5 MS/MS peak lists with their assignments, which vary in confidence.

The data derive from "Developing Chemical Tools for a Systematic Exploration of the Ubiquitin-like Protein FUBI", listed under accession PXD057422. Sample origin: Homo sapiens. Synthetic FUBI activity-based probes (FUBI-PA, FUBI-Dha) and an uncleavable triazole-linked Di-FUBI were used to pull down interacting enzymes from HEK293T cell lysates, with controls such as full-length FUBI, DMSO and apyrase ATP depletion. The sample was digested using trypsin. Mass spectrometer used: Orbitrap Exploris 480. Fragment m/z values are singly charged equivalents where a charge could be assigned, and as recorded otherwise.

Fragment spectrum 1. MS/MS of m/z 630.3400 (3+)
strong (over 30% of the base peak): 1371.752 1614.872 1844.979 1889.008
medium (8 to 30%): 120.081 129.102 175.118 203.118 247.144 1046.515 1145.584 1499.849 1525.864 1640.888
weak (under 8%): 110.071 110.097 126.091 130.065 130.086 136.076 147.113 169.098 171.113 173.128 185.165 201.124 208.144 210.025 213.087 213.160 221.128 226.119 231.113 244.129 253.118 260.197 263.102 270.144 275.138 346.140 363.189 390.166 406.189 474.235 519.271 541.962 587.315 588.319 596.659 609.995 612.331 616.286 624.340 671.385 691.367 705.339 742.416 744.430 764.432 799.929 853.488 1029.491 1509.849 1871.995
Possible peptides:
  [Delta:H(2)C(2)]-TFDKILVANRGEIAC[Carbamidomethyl]R (confidence 60%)
Peak identities: imm F at 120.081; y1 at 175.118; a2 at 247.144; b2 at 275.138; b3 at 390.166; y3 at 406.189; y4 at 519.271; parent-H2O^3 at 624.340; y6 at 705.339; b13^2 at 742.416; b6 at 744.430; y9-NH3 at 1029.491; y9 at 1046.515; y10 at 1145.584; y12 at 1371.752; y13 at 1499.849; y14 at 1614.872; parent at 1889.008

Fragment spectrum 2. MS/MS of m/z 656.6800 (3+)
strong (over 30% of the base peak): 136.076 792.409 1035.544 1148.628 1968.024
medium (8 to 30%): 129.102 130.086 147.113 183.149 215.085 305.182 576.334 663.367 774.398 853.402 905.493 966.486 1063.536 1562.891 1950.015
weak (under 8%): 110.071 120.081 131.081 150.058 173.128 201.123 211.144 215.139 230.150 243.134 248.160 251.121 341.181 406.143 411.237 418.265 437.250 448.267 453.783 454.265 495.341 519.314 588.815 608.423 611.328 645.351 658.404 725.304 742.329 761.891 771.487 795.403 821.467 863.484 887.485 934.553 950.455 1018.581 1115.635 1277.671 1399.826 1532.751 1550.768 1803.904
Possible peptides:
  C[Pyro-carbamidomethyl]VYYRKPLLESGTLGTK (confidence 75%)
Peak identities: y1-H2O at 129.102; y1-NH3 at 130.086; imm Y at 136.076; y1 at 147.113; int(PL-CO) at 183.149; y4-NH3^2 at 201.123; int(PL) at 211.144; a2 at 215.085; int(TL) at 215.139; y2-H2O at 230.150; int(LE) at 243.134; y2 at 248.160; y3 at 305.182; b3 at 406.143; y4 at 418.265; int(YRK) at 448.267; int(RKPL) at 495.341; y5 at 519.314; y6 at 576.334; b9^2 at 588.815; int(YYRK) at 611.328; y7-H2O at 645.351; y7 at 663.367; b5 at 725.304; y8-H2O at 774.398; y8 at 792.409; b6 at 853.402; y15^2 at 863.484; y9-H2O at 887.485; y9 at 905.493; b7 at 950.455; y10 at 1018.581; a8 at 1035.544; b8 at 1063.536; y11 at 1115.635; y13 at 1399.826; b13-H2O at 1532.751; b13 at 1550.768; y14 at 1562.891; b16-H2O at 1803.904; parent at 1968.024

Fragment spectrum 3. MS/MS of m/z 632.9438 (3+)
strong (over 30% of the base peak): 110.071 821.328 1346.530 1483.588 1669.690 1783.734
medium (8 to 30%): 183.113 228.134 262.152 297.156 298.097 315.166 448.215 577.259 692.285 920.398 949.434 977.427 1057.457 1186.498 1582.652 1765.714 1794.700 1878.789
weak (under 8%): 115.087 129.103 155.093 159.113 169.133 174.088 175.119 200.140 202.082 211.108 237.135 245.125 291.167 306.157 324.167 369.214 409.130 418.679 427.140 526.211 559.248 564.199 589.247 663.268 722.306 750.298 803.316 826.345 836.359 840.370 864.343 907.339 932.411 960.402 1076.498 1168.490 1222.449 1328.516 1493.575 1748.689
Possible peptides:
  LNSVHC[Carbamidomethyl]EHVEDEGESR (confidence 99%)
Peak identities: imm H at 110.071; int(NS-CO) at 174.088; y1 at 175.119; a2 at 200.140; int(NS) at 202.082; b2-NH3 at 211.108; b2 at 228.134; int(VH) at 237.135; y2-NH3 at 245.125; y2 at 262.152; b3-H2O at 297.156; int(HC[Carbamidomethyl]) at 298.097; int(SVH-H2O) at 306.157; b3 at 315.166; int(SVH) at 324.167; int(HC[Carbamidomethyl]E-H2O) at 409.130; int(HC[Carbamidomethyl]E) at 427.140; y4 at 448.215; int(VHC[Carbamidomethyl]E) at 526.211; y5-H2O at 559.248; int(HC[Carbamidomethyl]EH) at 564.199; y5 at 577.259; y6 at 692.285; y7-H2O at 803.316; y7 at 821.328; y14-H2O^2 at 826.345; b7 at 840.370; y8 at 920.398; a8 at 949.434; b8-NH3 at 960.402; b8 at 977.427; y9 at 1057.457; b9 at 1076.498; y10-H2O at 1168.490; y10 at 1186.498; y11-H2O at 1328.516; y11 at 1346.530; y12 at 1483.588; y13 at 1582.652; y14 at 1669.690; y15-H2O at 1765.714; y15 at 1783.734

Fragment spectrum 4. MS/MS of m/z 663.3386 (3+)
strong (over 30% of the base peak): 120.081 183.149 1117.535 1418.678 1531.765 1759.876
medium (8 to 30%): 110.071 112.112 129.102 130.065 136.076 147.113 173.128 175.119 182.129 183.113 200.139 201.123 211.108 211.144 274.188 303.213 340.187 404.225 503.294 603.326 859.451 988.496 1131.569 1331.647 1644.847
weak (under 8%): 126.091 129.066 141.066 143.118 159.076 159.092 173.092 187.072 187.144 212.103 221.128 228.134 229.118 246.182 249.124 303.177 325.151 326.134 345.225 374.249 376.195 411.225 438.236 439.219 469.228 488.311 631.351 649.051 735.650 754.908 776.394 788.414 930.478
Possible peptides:
  QVDLLSAEQMRQNAEVR isolated at M+1 (confidence 99%)
Peak identities: int(SA-H2O) at 141.066; int(SA) at 159.076; int(LS-CO) at 173.128; y1 at 175.119; int(LS-H2O) at 183.113; a2 at 200.139; int(LS) at 201.123; b2-NH3 at 211.108; b2 at 228.134; int(DL) at 229.118; y2 at 274.188; b3-H2O at 325.151; b3-NH3 at 326.134; b4-H2O at 438.236; b4-NH3 at 439.219; y9 at 1131.569; y11 at 1331.647; y12 at 1418.678; y13 at 1531.765; y14 at 1644.847; y15 at 1759.876

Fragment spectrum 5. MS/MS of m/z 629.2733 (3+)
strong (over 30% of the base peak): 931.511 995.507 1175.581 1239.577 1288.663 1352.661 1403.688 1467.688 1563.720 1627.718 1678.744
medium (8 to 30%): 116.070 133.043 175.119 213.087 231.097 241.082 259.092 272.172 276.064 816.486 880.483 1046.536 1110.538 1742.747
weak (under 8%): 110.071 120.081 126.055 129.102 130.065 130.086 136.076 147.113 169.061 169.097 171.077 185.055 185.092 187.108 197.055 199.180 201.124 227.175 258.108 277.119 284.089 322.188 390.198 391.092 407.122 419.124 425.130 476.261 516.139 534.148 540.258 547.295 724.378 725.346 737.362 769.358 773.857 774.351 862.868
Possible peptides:
  [Acetyl]-TDC[Carbamidomethyl]DIEDDRLAAM[Oxidation]FR (confidence 85%)
Peak identities: a1 at 116.070; imm F at 120.081; imm C(cam) at 133.043; y1 at 175.119; a2 at 231.097; b2-H2O at 241.082; b2 at 259.092; int(DC[Carbamidomethyl]) at 276.064; y2 at 322.188; int(DC[Carbamidomethyl]D) at 391.092; b3 at 419.124; y4-CH4SO at 476.261; b4-H2O at 516.139; b4 at 534.148; y4 at 540.258; y5-CH4SO at 547.295; y6 at 724.378; y12-H2O^2 at 725.346; y7-CH4SO at 816.486; y14-H2O^2 at 862.868; y7 at 880.483; y8-CH4SO at 931.511; y8 at 995.507; y9-CH4SO at 1046.536; y9 at 1110.538; y10-CH4SO at 1175.581; y10 at 1239.577; y11-CH4SO at 1288.663; y11 at 1352.661; y12-CH4SO at 1403.688; y12 at 1467.688; y13-CH4SO at 1563.720; y13 at 1627.718; y14-CH4SO at 1678.744; y14 at 1742.747